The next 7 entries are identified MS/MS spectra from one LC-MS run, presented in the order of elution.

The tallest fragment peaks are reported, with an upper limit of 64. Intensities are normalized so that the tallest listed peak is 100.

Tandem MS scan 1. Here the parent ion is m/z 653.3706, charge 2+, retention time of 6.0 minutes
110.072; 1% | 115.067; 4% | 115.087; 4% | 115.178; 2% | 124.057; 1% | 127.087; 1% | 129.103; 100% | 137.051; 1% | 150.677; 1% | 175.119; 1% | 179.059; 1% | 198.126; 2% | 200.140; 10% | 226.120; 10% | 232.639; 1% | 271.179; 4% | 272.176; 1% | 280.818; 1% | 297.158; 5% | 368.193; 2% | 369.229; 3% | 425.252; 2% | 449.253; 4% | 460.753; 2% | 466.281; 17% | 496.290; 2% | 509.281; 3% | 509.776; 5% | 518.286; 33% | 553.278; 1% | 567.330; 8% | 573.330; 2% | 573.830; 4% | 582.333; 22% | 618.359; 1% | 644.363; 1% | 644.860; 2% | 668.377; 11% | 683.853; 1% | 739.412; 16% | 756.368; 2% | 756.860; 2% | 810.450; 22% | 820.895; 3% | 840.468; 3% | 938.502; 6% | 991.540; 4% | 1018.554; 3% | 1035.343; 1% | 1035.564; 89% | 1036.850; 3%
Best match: AAKPQAATTPPPR
Estimated confidence: 99%
Lower-ranked matches: nothing close
Ions assigned: 115.087 is a2 | 175.119 is y1 | 198.126 is internal PQ-CO | 200.140 is internal AK | 226.120 is internal PQ | 271.179 is b3 | 272.176 is y2 | 297.158 is internal PQA | 368.193 is internal PQAA | 369.229 is y3 | 425.252 is internal AKPQ | 449.253 is y4-NH3 | 460.753 is b10-NH3^2 | 466.281 is y4 | 496.290 is b5 | 509.281 is b11-NH3^2 | 509.776 is y10-NH3^2 | 518.286 is y10^2 | 567.330 is b6 | 573.330 is y11-H2O^2 | 573.830 is y11-NH3^2 | 582.333 is y11^2 | 644.363 is prec-H2O^2 | 644.860 is prec-NH3^2 | 668.377 is y6 | 739.412 is b8 | 810.450 is y8 | 840.468 is b9 | 938.502 is y9 | 1018.554 is y10-NH3 | 1035.564 is y10

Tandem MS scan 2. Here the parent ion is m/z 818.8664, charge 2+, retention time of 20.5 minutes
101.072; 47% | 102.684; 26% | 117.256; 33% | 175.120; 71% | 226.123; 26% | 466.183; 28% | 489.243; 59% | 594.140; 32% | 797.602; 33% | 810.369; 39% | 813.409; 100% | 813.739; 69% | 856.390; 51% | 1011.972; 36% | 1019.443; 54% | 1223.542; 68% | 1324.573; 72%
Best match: SPQTGFYTESYSGGR
Estimated confidence: 90%
Lower-ranked matches: nothing close
Ions assigned: 101.072 is imm(Q) | 175.120 is y1 | 810.369 is prec-NH3^2 | 856.390 is y8 | 1019.443 is y9 | 1223.542 is y11 | 1324.573 is y12

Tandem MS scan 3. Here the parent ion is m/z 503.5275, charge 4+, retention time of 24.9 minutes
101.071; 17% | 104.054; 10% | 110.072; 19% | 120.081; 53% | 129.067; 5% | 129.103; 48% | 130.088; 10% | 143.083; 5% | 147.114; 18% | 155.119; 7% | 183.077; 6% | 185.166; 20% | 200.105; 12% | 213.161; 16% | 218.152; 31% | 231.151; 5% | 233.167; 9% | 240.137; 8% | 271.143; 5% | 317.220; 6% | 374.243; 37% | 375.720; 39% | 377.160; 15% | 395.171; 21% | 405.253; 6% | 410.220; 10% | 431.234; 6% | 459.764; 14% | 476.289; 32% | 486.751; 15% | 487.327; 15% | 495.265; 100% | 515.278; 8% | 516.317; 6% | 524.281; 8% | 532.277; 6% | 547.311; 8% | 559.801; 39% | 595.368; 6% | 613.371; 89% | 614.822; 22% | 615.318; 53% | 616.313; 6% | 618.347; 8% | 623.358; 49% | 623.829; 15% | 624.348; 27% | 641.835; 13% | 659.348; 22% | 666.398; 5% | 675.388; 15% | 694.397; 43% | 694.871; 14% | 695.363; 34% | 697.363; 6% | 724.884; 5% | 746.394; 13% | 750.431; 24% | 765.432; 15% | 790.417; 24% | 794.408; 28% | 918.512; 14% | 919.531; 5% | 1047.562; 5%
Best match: KYLAFAAQAEKDGMIGVAK
Estimated confidence: 99%
Lower-ranked matches: nothing close
Ions assigned: 101.071 is imm(Q) | 104.054 is imm(M) | 120.081 is imm(F) | 129.103 is y1-H2O | 130.088 is y1-NH3 | 143.083 is internal AA | 147.114 is y1 | 200.105 is internal AQ | 218.152 is y2 | 271.143 is internal AAQ | 317.220 is y3 | 374.243 is y4 | 405.253 is b3 | 459.764 is y9^2 | 476.289 is b4 | 487.327 is y5 | 495.265 is internal YLAF | 515.278 is y10-H2O^2 | 524.281 is y10^2 | 559.801 is y11^2 | 595.368 is a5 | 614.822 is y12-H2O^2 | 615.318 is y12-NH3^2 | 623.358 is b5 | 623.829 is y12^2 | 659.348 is y13^2 | 666.398 is a6 | 675.388 is y7 | 694.397 is b6 | 694.871 is y14^2 | 697.363 is b13^2 | 765.432 is b7 | 790.417 is y8 | 918.512 is y9 | 1047.562 is y10

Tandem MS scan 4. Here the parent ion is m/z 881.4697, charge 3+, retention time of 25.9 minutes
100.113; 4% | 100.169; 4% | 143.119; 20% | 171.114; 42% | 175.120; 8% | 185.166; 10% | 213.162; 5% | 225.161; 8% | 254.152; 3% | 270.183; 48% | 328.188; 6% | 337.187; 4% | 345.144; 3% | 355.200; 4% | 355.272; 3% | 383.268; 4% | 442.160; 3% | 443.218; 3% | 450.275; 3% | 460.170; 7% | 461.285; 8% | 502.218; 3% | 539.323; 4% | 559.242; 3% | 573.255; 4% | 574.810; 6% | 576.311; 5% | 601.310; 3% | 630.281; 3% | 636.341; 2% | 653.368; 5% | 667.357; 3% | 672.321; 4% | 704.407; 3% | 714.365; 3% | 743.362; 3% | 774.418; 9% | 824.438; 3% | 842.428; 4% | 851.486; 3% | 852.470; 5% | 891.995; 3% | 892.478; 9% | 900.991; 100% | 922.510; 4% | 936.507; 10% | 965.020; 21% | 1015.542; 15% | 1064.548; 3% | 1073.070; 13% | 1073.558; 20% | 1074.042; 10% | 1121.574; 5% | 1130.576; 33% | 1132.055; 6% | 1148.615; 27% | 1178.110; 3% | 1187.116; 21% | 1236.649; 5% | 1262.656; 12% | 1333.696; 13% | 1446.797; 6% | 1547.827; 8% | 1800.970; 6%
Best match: AVVIDDTGAPGVTIANPEAFKDASKR
Estimated confidence: 99%
Lower-ranked matches: nothing close
Ions assigned: 143.119 is a2 | 171.114 is b2 | 175.120 is y1 | 185.166 is internal VI-CO | 213.162 is internal VI | 254.152 is internal PGV | 270.183 is b3 | 328.188 is internal VID | 345.144 is internal DTGA | 355.200 is internal PGVT | 355.272 is a4 | 383.268 is b4 | 443.218 is internal VIDD | 461.285 is y4 | 539.323 is internal PGVTIA | 574.810 is y10^2 | 576.311 is y5 | 667.357 is y12^2 | 704.407 is y6 | 714.365 is b7 | 774.418 is y14^2 | 842.428 is b9 | 851.486 is y7 | 852.470 is y16^2 | 891.995 is y17-H2O^2 | 892.478 is y17-NH3^2 | 900.991 is y17^2 | 922.510 is y8 | 936.507 is y18^2 | 965.020 is y19^2 | 1015.542 is y20^2 | 1064.548 is y21-NH3^2 | 1121.574 is y22-H2O^2 | 1130.576 is y22^2 | 1148.615 is y10 | 1178.110 is y23-H2O^2 | 1187.116 is y23^2 | 1236.649 is y24^2 | 1262.656 is y11 | 1333.696 is y12 | 1547.827 is y14 | 1800.970 is y17

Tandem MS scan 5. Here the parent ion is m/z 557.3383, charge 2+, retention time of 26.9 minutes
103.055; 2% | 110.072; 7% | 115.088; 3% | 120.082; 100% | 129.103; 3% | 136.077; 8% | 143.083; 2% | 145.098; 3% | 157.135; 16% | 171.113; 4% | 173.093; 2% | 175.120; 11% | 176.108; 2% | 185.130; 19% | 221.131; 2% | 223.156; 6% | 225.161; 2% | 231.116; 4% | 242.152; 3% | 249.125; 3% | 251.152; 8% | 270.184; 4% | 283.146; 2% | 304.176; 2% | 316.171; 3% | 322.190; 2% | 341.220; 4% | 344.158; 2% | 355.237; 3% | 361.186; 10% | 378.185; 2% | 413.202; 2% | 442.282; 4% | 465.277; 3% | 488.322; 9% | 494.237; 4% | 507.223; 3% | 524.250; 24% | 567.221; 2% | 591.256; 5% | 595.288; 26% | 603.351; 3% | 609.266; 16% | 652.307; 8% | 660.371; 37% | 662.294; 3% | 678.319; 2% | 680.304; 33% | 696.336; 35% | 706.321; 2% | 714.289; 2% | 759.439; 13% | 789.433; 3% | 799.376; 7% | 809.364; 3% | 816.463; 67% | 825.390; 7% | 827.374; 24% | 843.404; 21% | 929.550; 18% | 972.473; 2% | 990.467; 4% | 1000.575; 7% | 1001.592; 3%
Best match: LAIGVGDTLVR
Estimated confidence: 99%
Lower-ranked matches: nothing close
Ions assigned: 157.135 is a2 | 175.120 is y1 | 185.130 is b2 | 242.152 is internal AIG | 270.184 is internal IGV | 341.220 is internal AIGV | 355.237 is b4 | 465.277 is y9^2 | 488.322 is y4 | 603.351 is y5 | 660.371 is y6 | 759.439 is y7 | 816.463 is y8 | 929.550 is y9
Looks chimeric with: HLAGDDAFFTAYGER, charge 3, m/z 557.26; its peaks: 251.152 is b2 | 322.190 is b3 | 361.186 is y3 | 494.237 is b5 | 524.250 is y4 | 595.288 is y5 | 609.266 is b6 | 680.304 is b7 | 696.336 is y6 | 827.374 is b8 | 843.404 is y7

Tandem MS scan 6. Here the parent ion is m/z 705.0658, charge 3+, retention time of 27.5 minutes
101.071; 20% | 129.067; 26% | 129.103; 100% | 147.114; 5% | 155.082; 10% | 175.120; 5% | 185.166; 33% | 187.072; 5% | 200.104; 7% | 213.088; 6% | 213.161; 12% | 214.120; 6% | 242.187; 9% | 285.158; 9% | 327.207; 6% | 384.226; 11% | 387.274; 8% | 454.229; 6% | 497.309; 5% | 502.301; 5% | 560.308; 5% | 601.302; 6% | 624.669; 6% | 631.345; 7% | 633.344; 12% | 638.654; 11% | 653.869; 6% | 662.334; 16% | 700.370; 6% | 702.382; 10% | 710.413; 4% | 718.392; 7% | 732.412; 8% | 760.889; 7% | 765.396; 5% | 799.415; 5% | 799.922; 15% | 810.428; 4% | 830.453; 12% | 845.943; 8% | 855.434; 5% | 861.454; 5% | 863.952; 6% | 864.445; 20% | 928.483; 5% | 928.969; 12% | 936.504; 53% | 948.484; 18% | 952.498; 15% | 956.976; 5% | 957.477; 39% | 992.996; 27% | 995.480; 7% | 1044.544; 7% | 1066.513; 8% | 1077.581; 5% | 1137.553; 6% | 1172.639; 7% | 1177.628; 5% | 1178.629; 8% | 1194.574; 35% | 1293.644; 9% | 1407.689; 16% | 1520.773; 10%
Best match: IKPDLQFVKDVQAAGGEAVK
Estimated confidence: 90%
Lower-ranked matches: nothing close
Ions assigned: 101.071 is imm(Q) | 129.103 is y1-H2O | 147.114 is y1 | 242.187 is b2 | 560.308 is y6 | 624.669 is y18^3 | 631.345 is y7 | 702.382 is y8 | 765.396 is y15-NH3^2 | 830.453 is y9 | 936.504 is y18^2 | 1044.544 is y11 | 1172.639 is y12
Looks chimeric with: GAAGEEYEKTKSEVMDVLR, charge 3, m/z 704.69; its peaks: 129.067 is b2 | 175.120 is y1 | 200.104 is b3 | 387.274 is y3 | 502.301 is y4 | 633.344 is y5 | 732.412 is y6 | 861.454 is y7 | 948.484 is y8 | 1177.628 is y10

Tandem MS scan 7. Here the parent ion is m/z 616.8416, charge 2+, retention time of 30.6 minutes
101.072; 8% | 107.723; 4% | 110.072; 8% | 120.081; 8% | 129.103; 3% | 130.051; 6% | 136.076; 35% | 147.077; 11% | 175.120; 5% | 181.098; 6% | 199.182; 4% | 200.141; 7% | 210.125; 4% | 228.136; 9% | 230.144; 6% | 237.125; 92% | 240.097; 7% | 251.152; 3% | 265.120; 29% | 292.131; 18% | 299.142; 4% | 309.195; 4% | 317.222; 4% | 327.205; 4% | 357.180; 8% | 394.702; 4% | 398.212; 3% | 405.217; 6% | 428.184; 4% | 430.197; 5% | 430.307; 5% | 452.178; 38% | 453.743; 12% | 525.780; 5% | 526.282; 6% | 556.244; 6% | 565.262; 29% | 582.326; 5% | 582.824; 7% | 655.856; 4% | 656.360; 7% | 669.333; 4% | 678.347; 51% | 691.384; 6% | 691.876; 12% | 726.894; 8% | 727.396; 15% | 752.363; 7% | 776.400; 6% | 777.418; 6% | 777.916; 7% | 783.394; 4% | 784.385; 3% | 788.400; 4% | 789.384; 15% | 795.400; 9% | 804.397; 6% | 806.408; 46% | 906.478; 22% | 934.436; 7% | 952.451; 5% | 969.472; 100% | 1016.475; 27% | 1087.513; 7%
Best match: QVVPPFEKAFA
Estimated confidence: 90%
Lower-ranked matches: nothing close
Ions assigned: 101.072 is a1 | 120.081 is imm(F) | 200.141 is a2 | 210.125 is b2-H2O | 228.136 is b2 | 237.125 is y2 | 309.195 is b3-H2O | 327.205 is b3 | 405.217 is y7^2 | 453.743 is y8^2 | 906.478 is y8

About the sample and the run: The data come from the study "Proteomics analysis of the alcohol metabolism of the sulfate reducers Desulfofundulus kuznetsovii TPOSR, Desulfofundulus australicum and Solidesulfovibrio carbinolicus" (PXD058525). Experimental condition: material: cells; genotype: wild type; treatment: electron donor: ethanol; dose: 20 mM; medium: sulfate basal medium with cobalt and vitamin B12; time: mid-exponential phase. Enzyme used for proteolysis: trypsin. MS2 spectra: HCD, acquired on Orbitrap Exploris 480.